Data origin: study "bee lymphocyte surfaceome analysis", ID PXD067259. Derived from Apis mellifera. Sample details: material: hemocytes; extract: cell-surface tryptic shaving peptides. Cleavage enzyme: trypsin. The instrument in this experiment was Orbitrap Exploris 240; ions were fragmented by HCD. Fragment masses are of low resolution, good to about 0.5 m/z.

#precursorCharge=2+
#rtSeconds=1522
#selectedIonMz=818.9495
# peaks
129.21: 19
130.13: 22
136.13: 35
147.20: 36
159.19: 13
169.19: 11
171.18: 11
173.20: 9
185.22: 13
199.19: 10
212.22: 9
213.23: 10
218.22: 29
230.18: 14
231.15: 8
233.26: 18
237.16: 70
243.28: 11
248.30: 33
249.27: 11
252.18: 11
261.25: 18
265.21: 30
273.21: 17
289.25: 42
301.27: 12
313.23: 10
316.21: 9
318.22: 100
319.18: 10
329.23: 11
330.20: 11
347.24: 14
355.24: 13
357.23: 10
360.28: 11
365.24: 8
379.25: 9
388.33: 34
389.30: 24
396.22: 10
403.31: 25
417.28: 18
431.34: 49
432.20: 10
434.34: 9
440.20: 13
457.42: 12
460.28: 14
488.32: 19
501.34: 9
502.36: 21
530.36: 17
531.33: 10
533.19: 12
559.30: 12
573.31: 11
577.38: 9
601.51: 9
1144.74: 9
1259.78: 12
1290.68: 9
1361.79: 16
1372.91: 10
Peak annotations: 147.20 y1; 248.30 y2; 347.24 y3; 434.34 y4; 1144.74 y11; 1259.78 y12; 1372.91 y13; 265.21 b2; 1290.68 b12; 129.21 y1-H2O; 130.13 y1-NH3; 230.18 y2-H2O; 329.23 y3-H2O; 330.20 y3-NH3; 417.28 y4-NH3; 530.36 y5-NH3; 360.28 b3-H2O; 237.16 a2; 136.13 imm. Y
Candidate peptides:
* TYLDTSGRPVISVTK (prob. 0.99)
Modifications: none
Chemical formula: C72H121N19O24
Calculated monoisotopic mass: 1635.8832 Da
Matched intensity: 34%
Bond coverage: 7 of 14
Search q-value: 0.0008